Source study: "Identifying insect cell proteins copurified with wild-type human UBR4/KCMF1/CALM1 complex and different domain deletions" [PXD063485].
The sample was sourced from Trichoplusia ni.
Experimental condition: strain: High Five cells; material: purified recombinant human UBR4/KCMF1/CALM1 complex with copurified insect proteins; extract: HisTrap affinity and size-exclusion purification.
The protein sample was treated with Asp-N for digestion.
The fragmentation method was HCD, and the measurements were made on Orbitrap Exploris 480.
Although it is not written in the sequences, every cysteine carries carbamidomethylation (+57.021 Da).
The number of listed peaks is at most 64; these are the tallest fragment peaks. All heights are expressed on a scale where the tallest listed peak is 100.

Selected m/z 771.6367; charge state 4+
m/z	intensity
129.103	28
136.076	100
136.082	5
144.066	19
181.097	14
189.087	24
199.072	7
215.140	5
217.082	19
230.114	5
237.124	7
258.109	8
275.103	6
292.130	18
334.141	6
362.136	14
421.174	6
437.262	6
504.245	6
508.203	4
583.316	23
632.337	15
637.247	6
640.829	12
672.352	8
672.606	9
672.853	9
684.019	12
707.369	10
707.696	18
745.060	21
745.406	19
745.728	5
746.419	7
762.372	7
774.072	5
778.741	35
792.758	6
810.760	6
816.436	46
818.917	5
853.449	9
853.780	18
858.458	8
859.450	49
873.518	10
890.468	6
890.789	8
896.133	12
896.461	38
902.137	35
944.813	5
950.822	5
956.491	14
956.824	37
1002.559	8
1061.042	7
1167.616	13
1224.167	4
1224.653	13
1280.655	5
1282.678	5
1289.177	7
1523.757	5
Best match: DTYQELTLARQQLQDDYEKLKREEA
Chance of being right: 99%
Mods: none; Elemental formula: C132H211N37O48; Share of listed intensity explained: 63%; Bonds covered: 15 of 24; Protein match: Kinesin-like protein (LOC113504608, A0A7E5WR31); Position in protein: 738-762
Peak assignments:
129.103	28	?
136.076	100	imm(Y)
136.082	5	?
144.066	19	?
181.097	14	?
189.087	24	a2
199.072	7	b2-H2O
215.140	5	internal LT
217.082	19	b2
230.114	5	internal QE-CO
237.124	7	?
258.109	8	internal QE
275.103	6	?
292.130	18	internal YQ
334.141	6	?
362.136	14	b3-H2O
421.174	6	internal YQE
437.262	6	y7 2+
504.245	6	y4
508.203	4	b4
583.316	23	y9 2+
632.337	15	y5
637.247	6	b5
640.829	12	y10 2+
672.352	8	?
672.606	9	?
672.853	9	?
684.019	12	?
707.369	10	y17 3+
707.696	18	?
745.060	21	y18 3+
745.406	19	?
745.728	5	?
746.419	7	?
762.372	7	y12 2+
774.072	5	?
778.741	35	y19 3+
792.758	6	?
810.760	6	?
816.436	46	y20 3+
818.917	5	y13 2+
853.449	9	?
853.780	18	?
858.458	8	?
859.450	49	y21 3+
873.518	10	y7
890.468	6	?
890.789	8	?
896.133	12	?
896.461	38	?
902.137	35	y22 3+
944.813	5	?
950.822	5	?
956.491	14	y23 3+
956.824	37	y23 3+ isotope
1002.559	8	y8
1061.042	7	?
1167.616	13	y19 2+
1224.167	4	?
1224.653	13	?
1280.655	5	y10
1282.678	5	?
1289.177	7	?
1523.757	5	?